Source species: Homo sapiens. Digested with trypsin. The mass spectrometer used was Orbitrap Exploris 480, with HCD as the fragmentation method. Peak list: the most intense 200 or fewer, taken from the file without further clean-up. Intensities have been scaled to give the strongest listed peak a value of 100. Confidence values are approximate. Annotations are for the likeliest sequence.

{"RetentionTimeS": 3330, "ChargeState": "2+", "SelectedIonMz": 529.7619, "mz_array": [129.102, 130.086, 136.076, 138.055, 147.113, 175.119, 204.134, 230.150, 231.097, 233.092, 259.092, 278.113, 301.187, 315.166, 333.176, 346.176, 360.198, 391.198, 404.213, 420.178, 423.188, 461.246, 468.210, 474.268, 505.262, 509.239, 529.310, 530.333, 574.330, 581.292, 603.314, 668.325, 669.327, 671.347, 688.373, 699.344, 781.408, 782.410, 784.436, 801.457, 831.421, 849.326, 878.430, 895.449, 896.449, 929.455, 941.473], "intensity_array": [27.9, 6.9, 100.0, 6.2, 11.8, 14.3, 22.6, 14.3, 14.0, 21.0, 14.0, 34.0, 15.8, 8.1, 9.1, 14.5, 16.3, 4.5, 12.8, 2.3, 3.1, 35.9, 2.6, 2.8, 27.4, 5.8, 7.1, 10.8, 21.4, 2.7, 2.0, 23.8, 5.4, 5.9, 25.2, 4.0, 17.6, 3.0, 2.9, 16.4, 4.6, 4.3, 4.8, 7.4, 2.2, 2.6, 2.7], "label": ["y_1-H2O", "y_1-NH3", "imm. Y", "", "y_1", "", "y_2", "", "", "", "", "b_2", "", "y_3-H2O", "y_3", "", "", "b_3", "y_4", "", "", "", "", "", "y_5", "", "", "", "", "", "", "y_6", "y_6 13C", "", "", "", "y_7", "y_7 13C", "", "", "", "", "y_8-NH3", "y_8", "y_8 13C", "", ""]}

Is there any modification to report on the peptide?
None.

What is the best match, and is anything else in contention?
#1 YNLYTAEGK (high, 99%)

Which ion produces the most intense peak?
mz=136.076; ion=imm. Y; description=the immonium ion of tyrosine

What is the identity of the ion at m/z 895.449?
Assignment for m/z 895.449: y_8, i.e. the last 8 residues (NLYTAEGK), charge 1+.

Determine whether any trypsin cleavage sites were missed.
No missed cleavages.